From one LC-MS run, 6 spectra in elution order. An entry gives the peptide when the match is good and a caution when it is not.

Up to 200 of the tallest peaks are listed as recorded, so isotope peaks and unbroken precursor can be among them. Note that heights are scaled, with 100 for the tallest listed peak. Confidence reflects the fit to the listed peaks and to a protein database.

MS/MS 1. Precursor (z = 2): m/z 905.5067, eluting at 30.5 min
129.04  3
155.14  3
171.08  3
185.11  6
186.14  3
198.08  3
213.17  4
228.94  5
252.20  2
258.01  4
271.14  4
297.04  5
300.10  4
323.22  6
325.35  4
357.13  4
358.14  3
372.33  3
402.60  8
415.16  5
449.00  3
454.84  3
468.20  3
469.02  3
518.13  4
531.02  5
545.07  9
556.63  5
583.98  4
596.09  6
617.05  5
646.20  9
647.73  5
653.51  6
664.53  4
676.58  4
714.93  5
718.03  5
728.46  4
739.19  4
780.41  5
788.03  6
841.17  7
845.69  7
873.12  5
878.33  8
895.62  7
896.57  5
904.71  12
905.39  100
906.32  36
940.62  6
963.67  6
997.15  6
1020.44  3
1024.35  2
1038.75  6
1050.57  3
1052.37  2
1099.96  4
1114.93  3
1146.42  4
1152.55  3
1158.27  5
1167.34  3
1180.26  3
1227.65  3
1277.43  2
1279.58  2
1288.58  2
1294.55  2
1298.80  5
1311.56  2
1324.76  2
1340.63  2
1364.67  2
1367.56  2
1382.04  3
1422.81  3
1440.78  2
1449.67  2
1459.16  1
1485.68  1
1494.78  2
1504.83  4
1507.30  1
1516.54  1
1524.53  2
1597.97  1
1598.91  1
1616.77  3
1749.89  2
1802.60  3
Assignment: IVSLVAQDPDKQQIQK (40%)
Labelled peaks: 129.04 [y_1-H2O] | 185.11 [a_2] | 213.17 [b_2] | 300.10 [b_3] | 1227.65 [y_10] | 1294.55 [b_12] | 1298.80 [y_11] | 1422.81 [b_13] | 1597.97 [y_14] | 1598.91 [y_14 13C]

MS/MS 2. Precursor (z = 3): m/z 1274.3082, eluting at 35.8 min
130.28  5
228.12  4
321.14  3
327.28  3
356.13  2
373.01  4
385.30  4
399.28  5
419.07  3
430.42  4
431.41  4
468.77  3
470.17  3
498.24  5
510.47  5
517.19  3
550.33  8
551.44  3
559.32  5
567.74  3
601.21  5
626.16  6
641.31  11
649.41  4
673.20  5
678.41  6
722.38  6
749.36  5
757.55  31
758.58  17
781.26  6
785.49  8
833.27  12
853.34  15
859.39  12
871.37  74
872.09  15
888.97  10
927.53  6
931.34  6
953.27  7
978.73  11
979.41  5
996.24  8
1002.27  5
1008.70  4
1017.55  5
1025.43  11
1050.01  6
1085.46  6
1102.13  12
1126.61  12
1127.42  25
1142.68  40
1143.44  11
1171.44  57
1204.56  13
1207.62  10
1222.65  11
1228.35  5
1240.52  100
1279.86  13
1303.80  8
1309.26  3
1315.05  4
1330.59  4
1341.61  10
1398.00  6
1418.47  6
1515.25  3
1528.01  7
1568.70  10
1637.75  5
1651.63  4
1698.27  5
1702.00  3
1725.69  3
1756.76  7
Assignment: unidentified

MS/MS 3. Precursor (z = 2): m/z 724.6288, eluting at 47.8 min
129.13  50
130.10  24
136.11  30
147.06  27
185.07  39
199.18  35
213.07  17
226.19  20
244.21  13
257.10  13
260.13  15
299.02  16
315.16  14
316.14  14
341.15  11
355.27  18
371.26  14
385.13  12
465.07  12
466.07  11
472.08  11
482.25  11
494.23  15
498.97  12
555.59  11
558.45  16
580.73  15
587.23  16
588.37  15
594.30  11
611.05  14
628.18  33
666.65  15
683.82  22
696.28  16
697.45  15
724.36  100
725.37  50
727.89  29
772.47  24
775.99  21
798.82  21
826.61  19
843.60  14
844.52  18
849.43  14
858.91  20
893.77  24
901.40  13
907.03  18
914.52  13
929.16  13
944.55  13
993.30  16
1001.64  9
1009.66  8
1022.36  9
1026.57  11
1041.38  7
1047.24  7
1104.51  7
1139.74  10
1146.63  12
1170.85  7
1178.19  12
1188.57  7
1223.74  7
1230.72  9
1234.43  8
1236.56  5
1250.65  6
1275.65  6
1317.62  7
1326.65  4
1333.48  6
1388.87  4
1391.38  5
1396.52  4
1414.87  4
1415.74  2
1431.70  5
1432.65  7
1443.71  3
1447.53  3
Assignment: unassigned

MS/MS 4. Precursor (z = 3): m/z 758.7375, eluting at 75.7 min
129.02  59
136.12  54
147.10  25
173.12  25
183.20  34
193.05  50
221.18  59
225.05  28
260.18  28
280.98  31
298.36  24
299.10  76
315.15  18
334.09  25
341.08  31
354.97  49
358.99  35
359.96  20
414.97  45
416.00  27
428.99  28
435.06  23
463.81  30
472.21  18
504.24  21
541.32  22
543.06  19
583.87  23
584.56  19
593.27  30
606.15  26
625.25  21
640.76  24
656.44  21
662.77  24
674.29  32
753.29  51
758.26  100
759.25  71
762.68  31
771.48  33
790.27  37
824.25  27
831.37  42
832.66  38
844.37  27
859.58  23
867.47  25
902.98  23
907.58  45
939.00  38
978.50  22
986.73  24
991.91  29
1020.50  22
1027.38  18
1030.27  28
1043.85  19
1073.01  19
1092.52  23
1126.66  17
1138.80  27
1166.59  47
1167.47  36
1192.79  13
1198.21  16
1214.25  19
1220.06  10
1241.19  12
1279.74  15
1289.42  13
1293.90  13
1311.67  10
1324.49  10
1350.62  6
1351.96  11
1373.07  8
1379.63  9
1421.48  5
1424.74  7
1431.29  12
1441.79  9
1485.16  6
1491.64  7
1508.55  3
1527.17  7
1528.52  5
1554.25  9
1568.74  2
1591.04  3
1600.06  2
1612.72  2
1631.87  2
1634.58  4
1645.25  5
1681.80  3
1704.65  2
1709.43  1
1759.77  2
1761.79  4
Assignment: unidentified

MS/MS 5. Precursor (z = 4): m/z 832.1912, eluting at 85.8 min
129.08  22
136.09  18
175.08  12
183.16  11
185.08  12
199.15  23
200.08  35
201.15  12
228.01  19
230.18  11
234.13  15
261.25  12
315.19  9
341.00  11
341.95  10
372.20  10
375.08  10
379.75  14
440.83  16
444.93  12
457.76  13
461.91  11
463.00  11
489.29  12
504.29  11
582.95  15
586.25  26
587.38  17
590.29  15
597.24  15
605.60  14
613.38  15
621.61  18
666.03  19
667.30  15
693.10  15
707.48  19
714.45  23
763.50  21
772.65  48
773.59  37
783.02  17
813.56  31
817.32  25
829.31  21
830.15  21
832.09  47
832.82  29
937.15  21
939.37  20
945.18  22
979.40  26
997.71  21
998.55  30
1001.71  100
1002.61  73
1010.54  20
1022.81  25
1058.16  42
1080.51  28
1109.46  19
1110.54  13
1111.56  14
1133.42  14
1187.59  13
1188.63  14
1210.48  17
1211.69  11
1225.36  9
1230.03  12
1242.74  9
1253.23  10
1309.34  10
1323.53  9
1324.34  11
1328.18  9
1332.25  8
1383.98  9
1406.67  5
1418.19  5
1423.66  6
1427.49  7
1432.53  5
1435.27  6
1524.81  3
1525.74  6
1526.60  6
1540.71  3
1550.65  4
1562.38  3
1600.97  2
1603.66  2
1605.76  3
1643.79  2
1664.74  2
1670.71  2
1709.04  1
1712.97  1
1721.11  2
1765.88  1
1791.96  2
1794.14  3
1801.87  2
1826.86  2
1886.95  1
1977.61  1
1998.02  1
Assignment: not identified

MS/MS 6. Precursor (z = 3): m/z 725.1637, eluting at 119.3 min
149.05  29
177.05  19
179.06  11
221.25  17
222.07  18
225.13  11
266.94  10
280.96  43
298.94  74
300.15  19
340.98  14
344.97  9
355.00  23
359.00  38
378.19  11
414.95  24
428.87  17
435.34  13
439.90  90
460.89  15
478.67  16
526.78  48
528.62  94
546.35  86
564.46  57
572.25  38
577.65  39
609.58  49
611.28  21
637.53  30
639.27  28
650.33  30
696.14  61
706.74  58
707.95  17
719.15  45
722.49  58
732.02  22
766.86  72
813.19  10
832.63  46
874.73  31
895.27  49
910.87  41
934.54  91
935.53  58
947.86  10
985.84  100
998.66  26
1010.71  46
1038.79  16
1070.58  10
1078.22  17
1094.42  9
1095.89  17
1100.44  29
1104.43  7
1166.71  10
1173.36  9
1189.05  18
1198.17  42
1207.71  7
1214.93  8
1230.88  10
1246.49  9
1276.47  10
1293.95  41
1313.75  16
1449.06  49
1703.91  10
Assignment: unassigned

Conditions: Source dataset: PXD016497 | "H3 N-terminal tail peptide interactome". Sample source (organism): Xenopus laevis. Recorded for this sample: material: egg extract; extract: biotinylated H3.3 N-terminal tail peptide pull-down, streptavidin beads. Digestion was done with trypsin. The instrument in this experiment was Orbitrap Fusion; ions were fragmented by HCD. Fragment m/z values are accurate only to about 0.5.